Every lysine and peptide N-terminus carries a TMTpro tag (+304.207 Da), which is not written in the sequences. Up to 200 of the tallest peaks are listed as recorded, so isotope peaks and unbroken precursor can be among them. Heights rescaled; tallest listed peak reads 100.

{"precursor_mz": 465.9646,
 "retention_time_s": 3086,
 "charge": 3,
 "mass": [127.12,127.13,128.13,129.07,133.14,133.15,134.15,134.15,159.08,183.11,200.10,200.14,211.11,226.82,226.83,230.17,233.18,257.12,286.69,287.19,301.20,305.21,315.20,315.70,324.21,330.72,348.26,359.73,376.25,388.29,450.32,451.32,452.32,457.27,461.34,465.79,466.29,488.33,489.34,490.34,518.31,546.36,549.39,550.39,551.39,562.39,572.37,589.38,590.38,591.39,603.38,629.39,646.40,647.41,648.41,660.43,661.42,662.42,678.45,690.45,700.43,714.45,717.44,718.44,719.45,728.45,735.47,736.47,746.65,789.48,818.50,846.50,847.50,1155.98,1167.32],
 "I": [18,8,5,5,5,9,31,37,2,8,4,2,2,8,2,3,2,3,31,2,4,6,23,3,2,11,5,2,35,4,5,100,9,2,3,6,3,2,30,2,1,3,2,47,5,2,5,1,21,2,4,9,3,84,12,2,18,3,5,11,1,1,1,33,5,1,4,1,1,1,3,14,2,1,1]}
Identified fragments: [(451.32, "y1"), (550.39, "y2"), (678.45, "y3"), (376.25, "b1"), (489.34, "b2"), (590.38, "b3"), (647.41, "b4"), (718.44, "b5"), (846.50, "b6"), (660.43, "y3-H2O"), (661.42, "y3-NH3"), (789.48, "y5-NH3"), (572.37, "b3-H2O"), (629.39, "b4-H2O"), (700.43, "b5-H2O"), (348.26, "a1"), (461.34, "a2"), (562.39, "a3"), (690.45, "a5"), (818.50, "a6"), (129.07, "int GA"), (159.08, "int TG"), (200.10, "int AQ"), (257.12, "int GAQ"), (305.21, "intact tag"), (127.12, "reporter ion"), (127.13, "reporter ion"), (128.13, "reporter ion"), (133.14, "reporter ion"), (133.15, "reporter ion"), (134.15, "reporter ion"), (134.15, "reporter ion"), (452.32, "y1 M+1"), (490.34, "b2 M+1"), (551.39, "y2 M+1"), (591.39, "b3 M+1"), (648.41, "b4 M+1"), (662.42, "y3-NH3 M+1"), (719.45, "b5 M+1"), (847.50, "b6 M+1")]
Proposed peptide: ALTGAQVK
P(correct): 0.99
Other contenders: -
Modifications: only the fixed ones
Calculated monoisotopic mass: 1394.8742 Da
Mass error: -1.6 ppm
Backbone bonds with an ion: 7 of 7
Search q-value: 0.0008
Organism: Bdellovibrio bacteriovorus
Observed mass: 1394.872 Da

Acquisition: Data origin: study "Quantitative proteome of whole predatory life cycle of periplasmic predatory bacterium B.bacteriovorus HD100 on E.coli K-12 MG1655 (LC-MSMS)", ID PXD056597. Origin (species): Bdellovibrio bacteriovorus HD100. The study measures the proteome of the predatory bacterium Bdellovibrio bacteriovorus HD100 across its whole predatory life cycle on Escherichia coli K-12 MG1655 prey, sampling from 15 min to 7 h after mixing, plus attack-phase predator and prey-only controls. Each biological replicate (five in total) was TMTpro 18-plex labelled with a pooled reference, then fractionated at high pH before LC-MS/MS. Sample details: strain: HD100 and K-12 MG1655; material: cell pellet; genotype: wild type; medium: Ca/HEPES buffer. For digestion, trypsin was used. Acquisition instrument: Orbitrap Fusion Lumos.